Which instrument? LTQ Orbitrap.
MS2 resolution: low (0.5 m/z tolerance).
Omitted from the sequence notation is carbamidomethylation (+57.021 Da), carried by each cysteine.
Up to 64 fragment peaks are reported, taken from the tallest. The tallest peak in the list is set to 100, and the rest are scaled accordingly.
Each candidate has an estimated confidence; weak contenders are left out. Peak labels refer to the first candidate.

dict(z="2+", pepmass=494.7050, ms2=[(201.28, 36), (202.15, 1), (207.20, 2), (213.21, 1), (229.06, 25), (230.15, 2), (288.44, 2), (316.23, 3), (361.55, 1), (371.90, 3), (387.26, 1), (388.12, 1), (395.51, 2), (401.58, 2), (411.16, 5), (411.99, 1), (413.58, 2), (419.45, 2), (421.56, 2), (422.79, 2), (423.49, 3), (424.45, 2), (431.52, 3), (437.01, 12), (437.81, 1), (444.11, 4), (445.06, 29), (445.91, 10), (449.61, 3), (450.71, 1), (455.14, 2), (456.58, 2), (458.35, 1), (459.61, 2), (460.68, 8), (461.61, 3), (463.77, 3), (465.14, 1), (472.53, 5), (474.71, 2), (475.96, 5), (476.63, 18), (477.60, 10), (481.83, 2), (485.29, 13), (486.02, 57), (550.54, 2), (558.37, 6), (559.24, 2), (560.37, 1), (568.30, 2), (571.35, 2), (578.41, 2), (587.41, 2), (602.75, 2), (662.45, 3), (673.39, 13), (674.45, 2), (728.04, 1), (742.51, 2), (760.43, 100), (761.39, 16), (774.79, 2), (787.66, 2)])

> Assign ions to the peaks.
y3 +S(+79.97)PK at 411.16; y4 +F at 558.37; y5 +D at 673.39; y6 +S at 760.43; b2 +DL at 229.06; b3 +S at 316.23; b5 +DF at 578.41; y6-H3PO4 at 662.45; a2 at 201.28; p-H2O^2 at 486.02; y3 iso1 at 411.99; y4 iso1 at 559.24; y5 iso1 at 674.45; y6 iso1 at 761.39

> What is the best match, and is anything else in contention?
DLSDFS(+79.97)PK
ID confidence: 98%
Could also be: none close

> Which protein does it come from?
U-box domain-containing protein 4 (PUB4, O22193), residues 495 to 502.

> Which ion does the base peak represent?
m/z 760.43 is labelled y6, which refers to the last 6 residues (SDFSPK), charge 1+.